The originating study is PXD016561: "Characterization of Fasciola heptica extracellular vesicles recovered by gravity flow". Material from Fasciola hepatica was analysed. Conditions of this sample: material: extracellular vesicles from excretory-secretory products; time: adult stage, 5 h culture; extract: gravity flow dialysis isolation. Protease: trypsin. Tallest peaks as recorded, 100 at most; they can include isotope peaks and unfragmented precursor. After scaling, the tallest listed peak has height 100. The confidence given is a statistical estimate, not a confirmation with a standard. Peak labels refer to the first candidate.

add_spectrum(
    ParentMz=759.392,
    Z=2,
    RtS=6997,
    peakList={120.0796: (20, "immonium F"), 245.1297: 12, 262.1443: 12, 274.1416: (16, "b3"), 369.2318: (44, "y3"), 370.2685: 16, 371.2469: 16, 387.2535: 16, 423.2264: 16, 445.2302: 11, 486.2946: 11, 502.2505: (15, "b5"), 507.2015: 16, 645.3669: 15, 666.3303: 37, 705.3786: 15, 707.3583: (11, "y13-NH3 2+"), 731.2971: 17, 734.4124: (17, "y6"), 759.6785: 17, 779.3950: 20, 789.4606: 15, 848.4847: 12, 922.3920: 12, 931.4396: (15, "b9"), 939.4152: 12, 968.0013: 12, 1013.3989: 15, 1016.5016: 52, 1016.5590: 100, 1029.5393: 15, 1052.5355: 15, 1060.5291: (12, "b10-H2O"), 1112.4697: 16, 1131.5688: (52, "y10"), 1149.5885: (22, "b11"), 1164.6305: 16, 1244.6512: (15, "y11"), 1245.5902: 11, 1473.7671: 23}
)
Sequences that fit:
* SSVLDPANFFAPPR 0.90
Modifications: none
Chemical formula: C70H104N18O20
Share of listed intensity explained: 29%
Protein: Pleckstrin domain-containing family F (D915_000966, A0A4E0S3V6)
Residues: 207-220
Protein's organism: Fasciola hepatica
Measured neutral mass: 1516.769 Da
Order not shown by the fragments: S1-V3, P6-N8, F10-A11, P12-R14